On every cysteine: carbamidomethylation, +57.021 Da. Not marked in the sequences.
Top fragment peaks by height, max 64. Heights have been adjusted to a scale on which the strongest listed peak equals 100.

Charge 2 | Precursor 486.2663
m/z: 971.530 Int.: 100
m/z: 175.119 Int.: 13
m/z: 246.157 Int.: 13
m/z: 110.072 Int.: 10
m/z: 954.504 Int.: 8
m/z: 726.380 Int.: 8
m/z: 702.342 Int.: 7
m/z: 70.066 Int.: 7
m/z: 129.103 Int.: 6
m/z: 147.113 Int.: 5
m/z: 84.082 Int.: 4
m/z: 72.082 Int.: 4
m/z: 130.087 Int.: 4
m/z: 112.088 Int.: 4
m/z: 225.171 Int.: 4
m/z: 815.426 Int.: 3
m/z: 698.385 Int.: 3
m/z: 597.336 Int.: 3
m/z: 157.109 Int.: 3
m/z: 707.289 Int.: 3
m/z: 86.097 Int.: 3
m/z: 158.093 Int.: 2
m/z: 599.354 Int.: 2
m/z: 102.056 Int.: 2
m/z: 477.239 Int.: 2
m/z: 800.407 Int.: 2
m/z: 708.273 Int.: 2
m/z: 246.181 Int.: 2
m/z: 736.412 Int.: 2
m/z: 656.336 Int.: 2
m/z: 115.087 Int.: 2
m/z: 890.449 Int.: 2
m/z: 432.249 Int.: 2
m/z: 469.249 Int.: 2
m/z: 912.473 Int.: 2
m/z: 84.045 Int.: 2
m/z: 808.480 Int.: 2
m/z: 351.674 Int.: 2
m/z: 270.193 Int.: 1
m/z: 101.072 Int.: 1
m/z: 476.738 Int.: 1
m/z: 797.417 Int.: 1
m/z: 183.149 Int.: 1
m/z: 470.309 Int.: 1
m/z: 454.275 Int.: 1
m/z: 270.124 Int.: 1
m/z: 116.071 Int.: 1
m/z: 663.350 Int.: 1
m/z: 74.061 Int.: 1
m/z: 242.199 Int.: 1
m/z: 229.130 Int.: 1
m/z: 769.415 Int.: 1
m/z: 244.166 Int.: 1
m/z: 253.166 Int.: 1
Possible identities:
1. RLPTEEAR (very strong)
Calculated monoisotopic mass: 970.5196 Da
Explained intensity: 68%
Bonds covered: 5 of 7
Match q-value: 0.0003
Source protein: Acyl-CoA dehydrogenase (acdA1, A0ABY3YTN0)
Protein positions: 12-19
Ions assigned: immonium P = 70.07; immonium T = 74.06; immonium E-H2O = 84.05; immonium L/I = 86.10; immonium E = 102.06; immonium R-NH3 = 112.09; y1-H2O = 157.11; y1-NH3 = 158.09; y1 = 175.12; y2-NH3 = 229.13; a2 = 242.20; y2 = 246.16; b2-NH3 = 253.17; b2 = 270.19; y6++ = 351.67; b5 = 597.34; a6 = 698.39; y6 = 702.34; b6 = 726.38; b7 = 797.42; y7 = 815.43; precursor = 971.53

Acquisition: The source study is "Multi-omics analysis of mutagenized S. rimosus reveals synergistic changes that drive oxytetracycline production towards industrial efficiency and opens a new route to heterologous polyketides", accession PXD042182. The sample was taken from Streptomyces rimosus subsp. rimosus. Sample details: material: cells. Digestion was done with trypsin. The instrument in this experiment was Q Exactive HF. Fragment peaks have been charge-reduced to 1+ wherever their charge could be determined.